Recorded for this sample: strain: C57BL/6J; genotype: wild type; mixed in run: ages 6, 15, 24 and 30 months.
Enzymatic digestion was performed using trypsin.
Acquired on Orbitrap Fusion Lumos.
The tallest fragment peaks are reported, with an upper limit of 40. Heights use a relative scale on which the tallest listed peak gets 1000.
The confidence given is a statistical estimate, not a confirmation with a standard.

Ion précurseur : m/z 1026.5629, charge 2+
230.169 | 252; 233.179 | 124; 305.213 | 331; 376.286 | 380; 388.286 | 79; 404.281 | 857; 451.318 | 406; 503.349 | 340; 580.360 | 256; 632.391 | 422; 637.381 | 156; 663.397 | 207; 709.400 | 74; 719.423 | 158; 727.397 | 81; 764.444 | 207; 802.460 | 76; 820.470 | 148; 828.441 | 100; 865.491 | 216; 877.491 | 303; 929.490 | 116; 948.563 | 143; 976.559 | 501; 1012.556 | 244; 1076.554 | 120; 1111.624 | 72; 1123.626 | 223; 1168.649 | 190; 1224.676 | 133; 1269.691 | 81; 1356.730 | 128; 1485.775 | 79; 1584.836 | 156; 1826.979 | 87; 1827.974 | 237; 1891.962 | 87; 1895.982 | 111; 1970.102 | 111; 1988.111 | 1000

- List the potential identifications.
  1) [TMTpro]-VVESTGVFTTM[Oxidation]EK[TMTpro] (very strong, 99%)

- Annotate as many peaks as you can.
  y1 451.318, y2 580.360, y3 727.397, y4 828.441, y5 929.490, y6 1076.554, b1 404.281, b2 503.349, b3 632.391, b4 719.423, b5 820.470, b6 877.491, b7 976.559, b8 1123.626, b9 1224.676, y3-CH4SO 663.397, y4-CH4SO 764.444, y5-CH4SO 865.491, y6-CH4SO 1012.556, y7-CH4SO 1111.624, y8-CH4SO 1168.649, y9-CH4SO 1269.691, y10-CH4SO 1356.730, y11-CH4SO 1485.775, y12-CH4SO 1584.836, b5-H2O 802.460, a1 376.286, a7 948.563, tag ion 305.213